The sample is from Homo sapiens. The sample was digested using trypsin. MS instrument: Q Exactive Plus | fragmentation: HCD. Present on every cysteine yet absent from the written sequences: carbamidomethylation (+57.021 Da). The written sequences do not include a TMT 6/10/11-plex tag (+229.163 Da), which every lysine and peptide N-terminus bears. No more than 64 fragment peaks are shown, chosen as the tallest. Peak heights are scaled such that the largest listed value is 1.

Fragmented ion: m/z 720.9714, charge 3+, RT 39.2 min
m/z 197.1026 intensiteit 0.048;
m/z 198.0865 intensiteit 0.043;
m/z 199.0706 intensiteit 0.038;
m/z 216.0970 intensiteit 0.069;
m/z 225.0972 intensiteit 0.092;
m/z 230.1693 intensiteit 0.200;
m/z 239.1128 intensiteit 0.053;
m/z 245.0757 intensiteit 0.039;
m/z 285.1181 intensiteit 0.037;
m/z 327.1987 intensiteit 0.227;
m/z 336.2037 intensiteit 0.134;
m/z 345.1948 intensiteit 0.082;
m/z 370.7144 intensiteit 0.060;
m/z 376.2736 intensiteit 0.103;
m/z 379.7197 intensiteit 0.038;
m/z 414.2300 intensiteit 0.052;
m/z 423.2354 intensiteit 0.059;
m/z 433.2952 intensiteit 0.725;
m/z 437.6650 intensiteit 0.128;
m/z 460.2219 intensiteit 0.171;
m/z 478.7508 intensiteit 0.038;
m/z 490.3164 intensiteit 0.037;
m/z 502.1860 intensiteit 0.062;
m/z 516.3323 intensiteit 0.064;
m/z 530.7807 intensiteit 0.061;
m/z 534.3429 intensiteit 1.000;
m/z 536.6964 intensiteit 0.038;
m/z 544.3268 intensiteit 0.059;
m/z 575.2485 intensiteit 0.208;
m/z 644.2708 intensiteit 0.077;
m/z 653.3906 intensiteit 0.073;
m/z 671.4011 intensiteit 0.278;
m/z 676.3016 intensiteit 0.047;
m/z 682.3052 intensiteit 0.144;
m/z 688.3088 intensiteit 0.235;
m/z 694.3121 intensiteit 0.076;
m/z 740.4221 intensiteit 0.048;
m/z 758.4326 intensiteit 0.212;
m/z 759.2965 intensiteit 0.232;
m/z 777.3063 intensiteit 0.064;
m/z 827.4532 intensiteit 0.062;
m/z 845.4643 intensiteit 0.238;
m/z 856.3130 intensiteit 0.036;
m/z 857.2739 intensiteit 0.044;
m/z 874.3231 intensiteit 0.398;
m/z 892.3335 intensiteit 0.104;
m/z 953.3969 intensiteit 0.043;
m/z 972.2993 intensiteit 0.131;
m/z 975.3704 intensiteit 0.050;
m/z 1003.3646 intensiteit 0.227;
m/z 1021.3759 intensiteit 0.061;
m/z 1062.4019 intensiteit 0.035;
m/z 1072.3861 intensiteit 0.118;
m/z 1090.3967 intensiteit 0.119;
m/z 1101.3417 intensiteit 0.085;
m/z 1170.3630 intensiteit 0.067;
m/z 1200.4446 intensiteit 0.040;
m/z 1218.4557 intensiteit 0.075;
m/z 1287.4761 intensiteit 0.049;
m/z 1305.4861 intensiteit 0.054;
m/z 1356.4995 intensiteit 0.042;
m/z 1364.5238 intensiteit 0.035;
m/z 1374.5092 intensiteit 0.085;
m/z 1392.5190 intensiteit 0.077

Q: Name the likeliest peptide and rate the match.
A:
#1 DDDS(ph)DDESQSSHTGK, high

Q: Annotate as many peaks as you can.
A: internal SH-CO (197.1026) | internal SQ-H2O (198.0865) | internal SQ (216.0970) | internal SH (225.0972) | intact tag (230.1693) | internal HT (239.1128) | internal DE (245.0757) | y4-H2O²⁺ (327.1987) | y4²⁺ (336.2037) | b1 (345.1948) | y5-H2O²⁺ (370.7144) | y1 (376.2736) | y5²⁺ (379.7197) | y6-H2O²⁺ (414.2300) | y6²⁺ (423.2354) | y2 (433.2952) | b2 (460.2219) | y7-NH3²⁺ (478.7508) | y3-H2O (516.3323) | y8²⁺ (530.7807) | y3 (534.3429) | b3 (575.2485) | b4-H3PO4 (644.2708) | y4-H2O (653.3906) | y4 (671.4011) | parent-H3PO4³⁺ (688.3088) | y5-H2O (740.4221) | y5 (758.4326) | b5-H3PO4 (759.2965) | y6-H2O (827.4532) | y6 (845.4643) | b5 (857.2739) | b6-H3PO4 (874.3231) | b6 (972.2993) | b7-H3PO4 (1003.3646) | b8-H3PO4 (1090.3967) | b7 (1101.3417) | b8-H2O (1170.3630) | b9-H3PO4 (1218.4557) | b10-H3PO4 (1305.4861) | b11-H3PO4 (1392.5190)